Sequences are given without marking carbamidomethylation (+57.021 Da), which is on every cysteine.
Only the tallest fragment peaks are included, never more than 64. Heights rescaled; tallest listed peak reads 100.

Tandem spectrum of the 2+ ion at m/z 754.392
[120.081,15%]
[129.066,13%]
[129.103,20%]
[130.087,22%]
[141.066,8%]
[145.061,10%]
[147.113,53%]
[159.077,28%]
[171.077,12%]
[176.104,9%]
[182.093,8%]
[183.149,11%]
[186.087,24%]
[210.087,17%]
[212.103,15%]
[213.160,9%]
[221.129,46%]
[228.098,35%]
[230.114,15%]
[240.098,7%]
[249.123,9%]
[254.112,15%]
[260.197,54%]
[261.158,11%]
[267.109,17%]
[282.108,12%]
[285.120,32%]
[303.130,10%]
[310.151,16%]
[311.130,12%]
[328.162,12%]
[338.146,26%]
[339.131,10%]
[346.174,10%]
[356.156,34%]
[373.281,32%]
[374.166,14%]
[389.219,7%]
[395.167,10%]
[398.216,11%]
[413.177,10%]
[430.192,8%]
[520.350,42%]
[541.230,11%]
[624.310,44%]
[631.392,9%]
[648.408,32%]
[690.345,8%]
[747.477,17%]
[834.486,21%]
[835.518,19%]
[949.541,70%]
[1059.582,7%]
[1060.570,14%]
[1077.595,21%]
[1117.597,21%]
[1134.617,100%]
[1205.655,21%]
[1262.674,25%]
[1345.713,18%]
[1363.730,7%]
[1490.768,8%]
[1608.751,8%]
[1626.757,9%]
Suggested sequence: GSTGAGQDSVQFLLK
Assignment confidence: near certain, 99%
Elemental formula: C65H106N18O23; Theoretical neutral mass: 1506.7678 Da; Intensity explained: 68%
Explained peaks: {"immonium F": 120.08, "internal GA": 129.07, "y1-H2O": 129.10, "y1-NH3": 130.09, "internal TG-H2O": 141.07, "b2": 145.06, "y1": 147.11, "internal TG": 159.08, "internal GQ": 186.09, "internal TGA-H2O": 212.10, "b3-H2O": 228.10, "internal TGA": 230.11, "y2": 260.20, "internal FL": 261.16, "b4-H2O": 285.12, "b4": 303.13, "a5": 346.17, "b5-H2O": 356.16, "y3": 373.28, "b5": 374.17, "internal QFL": 389.22, "b6-H2O": 413.18, "internal QDSV": 430.19, "y4": 520.35, "y5": 648.41, "y6": 747.48, "y8": 949.54, "y9-H2O": 1059.58, "y9-NH3": 1060.57, "y9": 1077.60, "y10-NH3": 1117.60, "y10": 1134.62, "y11": 1205.66, "y12": 1262.67, "y13-H2O": 1345.71, "y13": 1363.73}

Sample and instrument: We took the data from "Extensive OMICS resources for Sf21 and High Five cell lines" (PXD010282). Species listed for the study: Spodoptera frugiperda and Trichoplusia ni. The sample: strain: Sf21; material: cells; extract: tryptic peptides, high pH reversed-phase prefractionated; method: MaxQuant Andromeda peak list, HCD FTMS. For digestion, trypsin was used. Peaks come from MaxQuant's processed lists, in which most multiply charged fragments are given as 1+.